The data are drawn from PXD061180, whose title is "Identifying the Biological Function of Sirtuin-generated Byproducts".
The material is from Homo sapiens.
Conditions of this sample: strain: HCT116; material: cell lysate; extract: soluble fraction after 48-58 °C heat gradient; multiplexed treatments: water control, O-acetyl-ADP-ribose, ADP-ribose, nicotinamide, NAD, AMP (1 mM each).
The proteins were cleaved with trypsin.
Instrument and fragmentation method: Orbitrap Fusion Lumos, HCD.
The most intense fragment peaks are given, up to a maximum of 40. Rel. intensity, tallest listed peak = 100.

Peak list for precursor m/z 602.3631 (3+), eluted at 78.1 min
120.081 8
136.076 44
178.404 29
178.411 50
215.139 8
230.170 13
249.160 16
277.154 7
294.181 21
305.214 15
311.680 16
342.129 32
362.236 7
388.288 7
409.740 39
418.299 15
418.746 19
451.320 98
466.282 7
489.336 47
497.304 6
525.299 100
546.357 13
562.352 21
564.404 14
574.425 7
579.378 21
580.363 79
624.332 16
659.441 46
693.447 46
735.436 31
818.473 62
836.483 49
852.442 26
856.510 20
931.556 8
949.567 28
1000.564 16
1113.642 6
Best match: (tmtpro)-GYPITLYLEK(tmtpro) (near certain, 99%)
Mods: a TMTpro tag on the N-terminus and a TMTpro tag on K10
Monoisotopic mass: 1804.0632 Da
Bond coverage: 8 of 9
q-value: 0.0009
Peptide ends: one end was not made by the enzyme
Order not shown by the fragments: P3-I4
Assignments:
imm. Y	136.076
int IT	215.139
int LY-CO	249.160
int LY	277.154
tag ion	305.214
b1	362.236
y1	451.320
a2	497.304
b2	525.299
y2-H2O	562.352
y2	580.363
y3	693.447
b4	735.436
b5-H2O	818.473
b5	836.483
y4	856.510
b6-H2O	931.556
b6	949.567